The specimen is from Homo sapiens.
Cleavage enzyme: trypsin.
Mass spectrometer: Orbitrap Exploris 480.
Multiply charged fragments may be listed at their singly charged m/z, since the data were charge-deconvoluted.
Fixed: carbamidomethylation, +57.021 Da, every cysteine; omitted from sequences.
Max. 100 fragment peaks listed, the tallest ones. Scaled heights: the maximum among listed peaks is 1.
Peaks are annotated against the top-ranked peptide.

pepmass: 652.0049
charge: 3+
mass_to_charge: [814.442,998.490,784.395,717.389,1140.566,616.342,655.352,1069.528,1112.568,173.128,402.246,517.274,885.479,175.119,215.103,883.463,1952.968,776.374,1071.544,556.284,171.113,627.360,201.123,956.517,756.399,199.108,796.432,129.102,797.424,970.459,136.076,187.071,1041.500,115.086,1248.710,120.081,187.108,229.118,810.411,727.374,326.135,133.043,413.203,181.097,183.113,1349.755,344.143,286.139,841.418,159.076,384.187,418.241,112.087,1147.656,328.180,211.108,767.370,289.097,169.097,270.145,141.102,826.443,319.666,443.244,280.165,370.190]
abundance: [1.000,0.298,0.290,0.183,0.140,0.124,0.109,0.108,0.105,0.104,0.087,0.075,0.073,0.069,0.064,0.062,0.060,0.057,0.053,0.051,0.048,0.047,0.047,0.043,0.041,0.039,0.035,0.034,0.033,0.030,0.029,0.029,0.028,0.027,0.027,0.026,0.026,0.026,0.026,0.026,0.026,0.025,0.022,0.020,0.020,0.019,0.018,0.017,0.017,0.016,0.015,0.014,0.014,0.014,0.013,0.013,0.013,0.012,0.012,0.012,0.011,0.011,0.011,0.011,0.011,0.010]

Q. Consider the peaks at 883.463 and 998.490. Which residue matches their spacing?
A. Subtraction gives 115.027, which matches the residue mass of aspartate (D) (115.027).

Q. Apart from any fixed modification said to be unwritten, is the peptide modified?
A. Negative.

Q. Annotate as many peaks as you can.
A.
  814.442 y7+
  998.490 b9+
  784.395 b7+
  717.389 y6+
  1140.566 b11+
  616.342 y5+
  655.352 b6+
  1069.528 b10+
  1112.568 a11+
  173.128 internal TV-CO
  402.246 y3+
  517.274 y4+
  885.479 y8+
  175.119 y1+
  215.103 internal VD
  883.463 b8+
  1071.544 y10+
  556.284 b5+
  171.113 internal PT-CO
  627.360 a6+
  201.123 internal TV
  956.517 y9+
  756.399 a7+
  199.108 internal PT
  796.432 y7-H2O+
  797.424 y7-NH3+
  187.071 internal DA
  187.108 internal VD-CO
  229.118 internal VE
  326.135 internal EVD-H2O
  413.203 internal PTVD
  181.097 internal PT-H2O
  183.113 internal TV-H2O
  344.143 internal EVD
  286.139 internal VDA
  159.076 internal DA-CO
  384.187 b7-NH3++
  112.087 imm. R-NH3
  328.180 b6++
  211.108 internal VE-H2O
  767.370 b7-NH3+
  169.097 internal AP
  270.145 internal APT
  141.102 internal AP-CO
  319.666 b6-NH3++
  443.244 y8++

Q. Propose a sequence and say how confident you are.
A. GDRLNVEVDAAPTVDLNR [confident]

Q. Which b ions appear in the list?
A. b5, b6, b7, b8, b9, b10 and b11.

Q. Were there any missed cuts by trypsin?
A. 1, on the C-terminal side of R3.

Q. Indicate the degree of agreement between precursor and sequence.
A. m/z (calc) = 652.0045; error = +0.7 ppm.